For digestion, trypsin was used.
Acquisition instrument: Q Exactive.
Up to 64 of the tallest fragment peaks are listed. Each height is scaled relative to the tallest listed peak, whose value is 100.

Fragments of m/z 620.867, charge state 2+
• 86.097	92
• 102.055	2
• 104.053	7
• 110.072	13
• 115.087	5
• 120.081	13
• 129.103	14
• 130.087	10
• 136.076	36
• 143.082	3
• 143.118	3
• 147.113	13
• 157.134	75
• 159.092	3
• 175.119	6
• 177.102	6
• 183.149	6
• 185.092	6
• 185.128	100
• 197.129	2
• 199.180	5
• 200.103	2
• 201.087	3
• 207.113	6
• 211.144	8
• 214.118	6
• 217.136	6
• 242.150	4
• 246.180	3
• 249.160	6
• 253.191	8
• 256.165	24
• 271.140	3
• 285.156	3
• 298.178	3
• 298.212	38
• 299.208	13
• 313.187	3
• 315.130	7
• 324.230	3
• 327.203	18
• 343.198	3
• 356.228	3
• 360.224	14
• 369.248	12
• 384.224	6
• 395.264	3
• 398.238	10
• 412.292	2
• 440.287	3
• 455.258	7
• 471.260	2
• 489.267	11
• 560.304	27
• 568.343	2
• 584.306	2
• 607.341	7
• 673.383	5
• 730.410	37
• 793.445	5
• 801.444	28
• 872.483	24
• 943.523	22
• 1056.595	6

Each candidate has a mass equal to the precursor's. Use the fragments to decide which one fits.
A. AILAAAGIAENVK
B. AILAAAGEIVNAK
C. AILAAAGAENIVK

A, peptide AILAAAGIAENVK. Matched b and y ions stand at 16 for A, 12 for B and 13 for C.

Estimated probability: 99%
Annotation:
imm. L/I	86.097
imm. E	102.055
AA-CO internal	115.087
y1-H2O	129.103
y1-NH3	130.087
AA internal	143.082
y1	147.113
a2	157.134
b2	185.128
AAG internal	200.103
AE internal	201.087
NV internal	214.118
AGI internal	242.150
y2	246.180
LAA internal	256.165
AAAG internal	271.140
b3	298.212
AAGI internal	313.187
AEN internal	315.130
LAAA internal	327.203
y3-NH3	343.198
y3	360.224
b4	369.248
a5	412.292
b5	440.287
y4-H2O	471.260
y4	489.267
y5	560.304
b7	568.343
y6	673.383
y7	730.410
y8	801.444
y9	872.483
y10	943.523
y11	1056.595